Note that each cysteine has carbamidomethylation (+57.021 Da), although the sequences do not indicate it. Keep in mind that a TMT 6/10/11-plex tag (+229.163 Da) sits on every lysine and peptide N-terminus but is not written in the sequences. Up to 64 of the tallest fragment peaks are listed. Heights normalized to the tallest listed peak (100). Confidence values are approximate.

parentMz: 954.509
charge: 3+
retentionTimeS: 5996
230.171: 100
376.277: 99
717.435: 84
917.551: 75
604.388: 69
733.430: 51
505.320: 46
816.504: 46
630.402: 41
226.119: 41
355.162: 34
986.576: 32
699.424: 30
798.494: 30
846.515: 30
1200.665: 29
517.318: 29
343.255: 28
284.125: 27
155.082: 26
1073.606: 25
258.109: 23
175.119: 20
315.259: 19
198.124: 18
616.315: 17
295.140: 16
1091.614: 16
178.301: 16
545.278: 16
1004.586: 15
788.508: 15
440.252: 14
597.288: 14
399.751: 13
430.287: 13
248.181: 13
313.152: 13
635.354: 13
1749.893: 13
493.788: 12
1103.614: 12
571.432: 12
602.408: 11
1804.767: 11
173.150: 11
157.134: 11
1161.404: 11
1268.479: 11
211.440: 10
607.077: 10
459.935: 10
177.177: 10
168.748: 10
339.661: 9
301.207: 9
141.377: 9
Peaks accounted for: y(1) (376.277); y(2) (505.320); y(3) (604.388); y(4) (733.430); y(5) (846.515); y(8) (1103.614); y(9) (1200.665); b(1) (343.255); b(2) (430.287); b(3) (517.318); b(4) (630.402); b(5) (717.435); b(6) (816.504); b(7) (917.551); b(8) (1004.586); b(9) (1091.614); b(5)-H2O (699.424); b(6)-H2O (798.494); b(8)-H2O (986.576); b(9)-H2O (1073.606); a(1) (315.259); a(4) (602.408); a(6) (788.508); int PG (155.082); int PQ-CO (198.124); int PQ (226.119); int GEA (258.109); int EPG (284.125); int SPQ-H2O (295.140); int SPQ (313.152); int PGEA (355.162); int PGEALE (597.288); tag ion (230.171)
Match: ISSLSVTSSPQSEEPGEALEVEK
Probability correct: 0.99
Modified residues: only the fixed ones
Monoisotopic mass: 2860.4959 Da
Cleavages seen: 16 of 22
Source protein: Protein prune homolog 2 (Prune2, Q52KR3)
Organism: Mus musculus

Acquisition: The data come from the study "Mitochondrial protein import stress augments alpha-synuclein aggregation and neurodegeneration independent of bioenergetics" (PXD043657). Sampled organism(s): Mus musculus. Conditions of this sample: material: spinal cord, Triton X-100 insoluble fraction; extract: 0.5% Triton X-100 insoluble fraction. Digestion protease: trypsin. Acquisition was done on Orbitrap Fusion Lumos.